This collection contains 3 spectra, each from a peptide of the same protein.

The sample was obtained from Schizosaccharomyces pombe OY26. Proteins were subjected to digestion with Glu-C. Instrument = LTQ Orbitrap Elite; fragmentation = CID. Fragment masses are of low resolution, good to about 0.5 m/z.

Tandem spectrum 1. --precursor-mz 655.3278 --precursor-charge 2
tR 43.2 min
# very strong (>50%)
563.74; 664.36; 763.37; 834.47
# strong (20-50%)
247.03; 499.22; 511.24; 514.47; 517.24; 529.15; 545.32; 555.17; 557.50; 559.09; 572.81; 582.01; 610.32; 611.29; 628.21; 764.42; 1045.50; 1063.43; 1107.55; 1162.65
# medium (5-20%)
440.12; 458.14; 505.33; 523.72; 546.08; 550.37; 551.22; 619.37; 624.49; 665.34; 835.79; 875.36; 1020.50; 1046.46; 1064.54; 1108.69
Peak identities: y2 = 247.03; y6 = 664.36; y7 = 763.37; y8 = 834.47; y10 = 1020.50; y11 = 1107.55; b9 = 875.36; b11 = 1063.43; b12 = 1162.65; b12^2 = 582.01; b5-H2O = 458.14; b6-H2O = 529.15; b7-H2O = 628.21; b11-H2O = 1045.50; y5-H2O or y11-H2O^2 = 545.32; y6 M+1 = 665.34; y7 M+1 = 764.42; b11 M+1 = 1064.54; y11 M+1 = 1108.69
Top hit: TTSGEAVTKSTVE (confidence 99%)

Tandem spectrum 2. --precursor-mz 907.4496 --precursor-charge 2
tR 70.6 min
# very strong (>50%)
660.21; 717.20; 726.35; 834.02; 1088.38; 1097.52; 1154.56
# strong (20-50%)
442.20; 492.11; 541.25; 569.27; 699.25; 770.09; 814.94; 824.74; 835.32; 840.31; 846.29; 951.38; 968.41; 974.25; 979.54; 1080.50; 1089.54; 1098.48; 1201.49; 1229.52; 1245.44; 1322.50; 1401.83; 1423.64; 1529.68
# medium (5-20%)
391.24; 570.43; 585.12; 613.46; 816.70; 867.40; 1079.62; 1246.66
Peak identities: y3 = 391.24; y4 = 492.11; y6 = 660.21; y7 = 717.20; y8 = 846.29; y9 = 974.25; y10 = 1088.38; y11 = 1201.49; y14 = 1529.68; y15^2 = 814.94; b6 = 613.46; b7 = 726.35; b8 = 840.31; b9 = 968.41; b10 = 1097.52; b11 = 1154.56; b13 = 1322.50; b14 = 1423.64; b16^2 = 834.02; y7-H2O = 699.25; b9-NH3 = 951.38; b10-H2O = 1079.62; b10-NH3 = 1080.50; y10 M+1 = 1089.54; b10 M+1 = 1098.48
Top hit: NAVKSLLNQEGPATNEE (confidence 99%)

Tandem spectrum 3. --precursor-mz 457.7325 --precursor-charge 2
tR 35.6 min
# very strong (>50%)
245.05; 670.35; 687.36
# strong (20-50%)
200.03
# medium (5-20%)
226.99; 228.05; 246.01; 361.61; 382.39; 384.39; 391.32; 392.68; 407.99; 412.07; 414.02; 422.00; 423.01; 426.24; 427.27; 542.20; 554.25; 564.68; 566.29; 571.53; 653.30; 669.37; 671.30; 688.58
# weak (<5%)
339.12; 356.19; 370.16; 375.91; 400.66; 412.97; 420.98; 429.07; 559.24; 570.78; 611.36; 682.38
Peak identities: y2 = 245.05; y5 = 559.24; y6 = 687.36; y7^2 = 400.66; b2 = 228.05; b3 = 356.19; b4 = 427.27; b6 = 670.35; b7^2 = 384.39; y2-H2O = 226.99; y6-H2O = 669.37; b3-NH3 = 339.12; b6-NH3 = 653.30; a2 = 200.03; b5 or y5-NH3 = 542.20; b6 M+1 = 671.30
Top hit: NIKADQPE (confidence 99%)

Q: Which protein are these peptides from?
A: Cell fusion protein cfr1 (cfr1, Q92357).

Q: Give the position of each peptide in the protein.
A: NIKADQPE (363-370), TTSGEAVTKSTVE (457-469), NAVKSLLNQEGPATNEE (486-502).

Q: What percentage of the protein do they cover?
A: 38 out of 620 residues (6%).